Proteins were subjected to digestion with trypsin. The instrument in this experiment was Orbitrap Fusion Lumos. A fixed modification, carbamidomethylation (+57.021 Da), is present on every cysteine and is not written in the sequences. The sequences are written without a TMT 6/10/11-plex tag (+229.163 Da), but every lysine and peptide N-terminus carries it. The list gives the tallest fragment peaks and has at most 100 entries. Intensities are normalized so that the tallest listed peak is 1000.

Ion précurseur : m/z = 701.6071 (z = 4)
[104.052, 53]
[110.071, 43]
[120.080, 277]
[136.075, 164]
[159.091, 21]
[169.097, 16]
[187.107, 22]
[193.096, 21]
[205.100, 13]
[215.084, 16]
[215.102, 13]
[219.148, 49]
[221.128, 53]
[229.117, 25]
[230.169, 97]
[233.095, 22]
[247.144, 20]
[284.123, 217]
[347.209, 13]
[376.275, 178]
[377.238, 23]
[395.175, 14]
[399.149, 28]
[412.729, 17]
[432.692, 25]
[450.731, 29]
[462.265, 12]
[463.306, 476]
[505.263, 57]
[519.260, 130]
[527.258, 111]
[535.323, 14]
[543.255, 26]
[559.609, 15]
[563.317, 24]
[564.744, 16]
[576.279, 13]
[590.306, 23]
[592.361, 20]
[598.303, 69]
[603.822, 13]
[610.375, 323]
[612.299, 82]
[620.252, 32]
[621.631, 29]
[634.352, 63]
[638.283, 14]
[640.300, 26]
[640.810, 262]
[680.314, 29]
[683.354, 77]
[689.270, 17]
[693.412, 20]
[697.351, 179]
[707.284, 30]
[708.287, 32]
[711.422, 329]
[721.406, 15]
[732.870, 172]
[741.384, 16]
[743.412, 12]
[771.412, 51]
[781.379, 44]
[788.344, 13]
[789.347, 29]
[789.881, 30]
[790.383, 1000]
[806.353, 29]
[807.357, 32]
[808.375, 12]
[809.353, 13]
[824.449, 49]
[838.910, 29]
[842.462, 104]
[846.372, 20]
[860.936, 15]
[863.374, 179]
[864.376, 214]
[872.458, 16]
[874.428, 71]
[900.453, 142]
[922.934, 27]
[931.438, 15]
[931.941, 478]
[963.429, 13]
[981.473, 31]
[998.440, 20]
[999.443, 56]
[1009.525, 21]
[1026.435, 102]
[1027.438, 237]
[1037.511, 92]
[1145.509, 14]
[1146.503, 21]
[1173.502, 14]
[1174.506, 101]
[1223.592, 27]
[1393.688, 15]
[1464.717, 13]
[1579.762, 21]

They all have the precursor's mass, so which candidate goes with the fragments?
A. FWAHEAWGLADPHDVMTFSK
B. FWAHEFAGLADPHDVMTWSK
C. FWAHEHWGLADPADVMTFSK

FWAHEHWGLADPADVMTFSK, choice C. b and y ions with a match: 15 for A, 8 for B and 28 for C.

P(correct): 99%
Ion assignments: b_11²⁺ 790.383, b_14²⁺ 931.941, y_2 463.306, y_4 711.422, y_3 610.375, Imm-F 120.080, b_8²⁺ 640.810, int. ADP 284.123, b_9²⁺ 697.351, y_1 376.275, b_10²⁺ 732.870, b_5 900.453, b_6²⁺ 519.260, b_11³⁺ 527.258, y_5 842.462, tag ion 230.169, b_6 1037.511, b_7²⁺ 612.299, b_13²⁺ 874.428, b_3 634.352, Imm-M 104.052, b_4 771.412, y_5-H2O 824.449, b_11-H2O²⁺ 781.379, Imm-H 110.071, b_15²⁺ 981.473, b_5²⁺ 450.731, b_12²⁺ 838.910, b_14³⁺ 621.631, int. DPAD 399.149, b_7 1223.592, b_14-H2O²⁺ 922.934, b_2 563.317, b_1 377.238, int. DV-CO 187.107, int. MT 233.095, b_11 1579.762, Imm-W 159.091, y_4-H2O 693.412, y_3-H2O 592.361, y_5-H2O²⁺ 412.729, a_5 872.458, int. MT-H2O 215.084, int. PA 169.097, b_9 1393.688, b_12³⁺ 559.609, a_2 535.323, int. MT-CO 205.100, y_9-H2O²⁺ 603.822, y_4-H2O²⁺ 347.209, int. DV 215.102, a_4 743.412, y_6-H2O²⁺ 462.265